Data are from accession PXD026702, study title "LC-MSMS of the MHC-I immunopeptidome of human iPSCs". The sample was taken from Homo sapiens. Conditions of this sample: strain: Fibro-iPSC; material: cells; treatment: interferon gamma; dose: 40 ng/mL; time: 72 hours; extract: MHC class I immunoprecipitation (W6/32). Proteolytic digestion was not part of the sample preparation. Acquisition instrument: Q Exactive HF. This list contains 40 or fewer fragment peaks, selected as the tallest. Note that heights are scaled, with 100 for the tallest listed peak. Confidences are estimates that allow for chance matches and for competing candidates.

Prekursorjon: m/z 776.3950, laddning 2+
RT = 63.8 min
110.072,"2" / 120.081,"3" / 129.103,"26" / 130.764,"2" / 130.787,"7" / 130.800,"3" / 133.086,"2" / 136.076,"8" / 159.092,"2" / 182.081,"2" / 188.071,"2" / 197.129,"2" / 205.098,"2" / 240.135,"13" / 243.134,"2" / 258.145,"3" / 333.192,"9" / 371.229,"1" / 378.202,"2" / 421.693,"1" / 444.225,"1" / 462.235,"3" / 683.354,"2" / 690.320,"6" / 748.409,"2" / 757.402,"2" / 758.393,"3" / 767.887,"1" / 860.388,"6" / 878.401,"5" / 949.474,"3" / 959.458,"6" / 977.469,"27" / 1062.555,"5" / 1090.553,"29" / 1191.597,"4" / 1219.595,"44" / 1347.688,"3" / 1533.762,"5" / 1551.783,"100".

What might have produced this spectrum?
RAFEADSTVIEKW - 0.99

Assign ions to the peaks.
205.10 -> y1, 333.19 -> y2, 462.24 -> y3, 690.32 -> b6, 878.40 -> b8, 977.47 -> b9, 1090.55 -> b10, 1219.60 -> b11, 1347.69 -> b12, 444.23 -> y3-H2O, 860.39 -> b8-H2O, 959.46 -> b9-H2O, 949.47 -> a9, 1062.56 -> a10, 1191.60 -> a11, 767.89 -> prec-NH3^2, 1551.78 -> prec, 240.14 -> internal EK-H2O, 243.13 -> internal IE, 258.15 -> internal EK, 371.23 -> internal IEK, 120.08 -> F immonium, 159.09 -> W immonium

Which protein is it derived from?
Utrophin (UTRN, P46939), residues 1019 to 1031.

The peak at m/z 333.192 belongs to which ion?
The peak at m/z 333.192 is y2: the last 2 residues (KW), charge 1+.